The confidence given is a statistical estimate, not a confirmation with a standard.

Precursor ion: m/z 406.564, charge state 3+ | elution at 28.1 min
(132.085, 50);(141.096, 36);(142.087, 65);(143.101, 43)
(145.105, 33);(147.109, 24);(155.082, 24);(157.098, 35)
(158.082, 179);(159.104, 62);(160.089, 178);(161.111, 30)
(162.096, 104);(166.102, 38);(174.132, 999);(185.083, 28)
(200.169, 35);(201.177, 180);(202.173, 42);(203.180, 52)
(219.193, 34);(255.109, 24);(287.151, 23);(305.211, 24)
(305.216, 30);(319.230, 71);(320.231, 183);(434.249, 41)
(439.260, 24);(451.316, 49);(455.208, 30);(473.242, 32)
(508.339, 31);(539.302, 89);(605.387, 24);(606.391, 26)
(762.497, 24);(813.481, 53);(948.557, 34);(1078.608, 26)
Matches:
1. [Acetyl]-VEADRPGK[iTRAQ8plex] (probable, 90%)
Modified residues: acetylation on the N-terminus and an iTRAQ 8-plex tag on K8 | Elemental formula: C45[13C]7H88N15[15N]O17 | Theoretical neutral mass: 1216.6719 Da | Matched intensity: 6% | Backbone bonds with an ion: 4 of 7 | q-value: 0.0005 | Residues the ladder does not order: E2-R5
What each peak is: 142.087 b1; 305.211 intact tag; 451.316 y1; 508.339 y2; 605.387 y3

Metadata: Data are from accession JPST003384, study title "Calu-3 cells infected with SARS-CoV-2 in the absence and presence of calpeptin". Species: Homo sapiens. Conditions of this sample: strain: Calu-3; material: cells. Protease: trypsin. Instrument of acquisition: TripleTOF 5600.